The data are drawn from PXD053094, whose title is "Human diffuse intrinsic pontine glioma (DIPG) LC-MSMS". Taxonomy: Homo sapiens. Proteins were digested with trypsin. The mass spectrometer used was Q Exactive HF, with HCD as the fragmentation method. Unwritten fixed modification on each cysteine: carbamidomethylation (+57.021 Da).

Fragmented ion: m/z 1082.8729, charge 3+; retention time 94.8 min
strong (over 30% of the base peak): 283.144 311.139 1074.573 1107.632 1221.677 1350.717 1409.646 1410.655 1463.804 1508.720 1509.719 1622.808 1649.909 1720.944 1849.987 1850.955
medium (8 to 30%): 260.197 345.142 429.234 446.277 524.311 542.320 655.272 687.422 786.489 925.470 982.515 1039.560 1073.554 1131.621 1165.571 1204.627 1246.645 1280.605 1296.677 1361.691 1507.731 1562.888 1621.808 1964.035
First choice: YFTNETDDIANLEASVLENPSHVQLWLK
How sure: almost certain
Mods: none
Mass error: +2.7 ppm
Intensity explained: 53%
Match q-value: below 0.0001
Precursor neutral mass: 3245.597 Da
Ion assignments: y2 260.197, a2 283.144, b2 311.139, TNE internal 345.142, SVLE internal 429.234, y3 446.277, b5 655.272, y5 687.422, y6 786.489, y19 2+ 1074.573, y9 1107.632, y10 1221.677, b23 2+ 1280.605, y23 2+ 1296.677, y11 1350.717, y12 1463.804, y13 1562.888, y14 1649.909, y15 1720.944, y16 1849.987